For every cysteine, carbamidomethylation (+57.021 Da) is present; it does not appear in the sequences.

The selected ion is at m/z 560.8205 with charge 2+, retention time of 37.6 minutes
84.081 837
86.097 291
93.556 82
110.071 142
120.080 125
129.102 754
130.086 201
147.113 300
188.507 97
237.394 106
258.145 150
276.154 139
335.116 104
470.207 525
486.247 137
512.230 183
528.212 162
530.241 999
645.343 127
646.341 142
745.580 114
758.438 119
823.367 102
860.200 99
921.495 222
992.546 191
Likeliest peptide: KAYQQLLEK, confident
Molecular formula: C51H85N13O15 | Calculated mass: 1119.6288 Da | Error: -2.1 ppm | Explained intensity: 50% | Cleavages seen: 5 of 8 | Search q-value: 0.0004 | Protein match: Spore coat protein H (BATR1942_15920, A0ABM5M234) | Species: Bacillus atrophaeus
Labelled peaks: 84.081 (imm. K-NH3), 86.097 (imm. L/I), 129.102 (y1-H2O), 130.086 (y1-NH3), 147.113 (y1), 258.145 (y2-H2O), 276.154 (y2), 758.438 (y6), 921.495 (y7), 992.546 (y8)

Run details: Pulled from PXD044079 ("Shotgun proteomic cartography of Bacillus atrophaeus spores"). Sample: Bacillus atrophaeus ATCC 9372. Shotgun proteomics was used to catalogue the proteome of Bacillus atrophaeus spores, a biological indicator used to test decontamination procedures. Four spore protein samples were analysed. Protein cleavage by trypsin. The instrument in this experiment was Q Exactive HF.